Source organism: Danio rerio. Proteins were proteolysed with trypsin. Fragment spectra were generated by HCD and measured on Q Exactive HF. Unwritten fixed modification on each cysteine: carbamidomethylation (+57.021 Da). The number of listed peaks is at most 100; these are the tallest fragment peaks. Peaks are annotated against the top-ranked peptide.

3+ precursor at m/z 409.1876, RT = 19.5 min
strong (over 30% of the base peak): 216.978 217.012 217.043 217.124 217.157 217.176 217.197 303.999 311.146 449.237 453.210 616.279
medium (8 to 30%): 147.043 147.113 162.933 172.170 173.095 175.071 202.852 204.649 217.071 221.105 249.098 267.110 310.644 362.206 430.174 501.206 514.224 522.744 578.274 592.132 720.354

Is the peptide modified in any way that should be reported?
None to report.

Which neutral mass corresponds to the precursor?
1224.541 Da, i.e. (m/z − 1.00728) × 3.

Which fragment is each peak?
147.113 = y1; 362.206 = y3; 449.237 = y4; 578.274 = y5; 430.174 = b3; 501.206 = b4; 173.095 = y3-NH3^2; 522.744 = y9-H2O^2

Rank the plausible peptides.
YEHAFESSQK, secure, 99%

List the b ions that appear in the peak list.
b3 and b4.

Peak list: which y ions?
y1, y3, y4 and y5.

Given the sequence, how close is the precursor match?
Theory gives m/z 409.1876; the error is then -0.1 ppm.

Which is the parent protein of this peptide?
Protein yippee-like 1 isoform X1 (ypel1, A0AC58JJ81), residues 90 to 99 (shared; other genes: 2).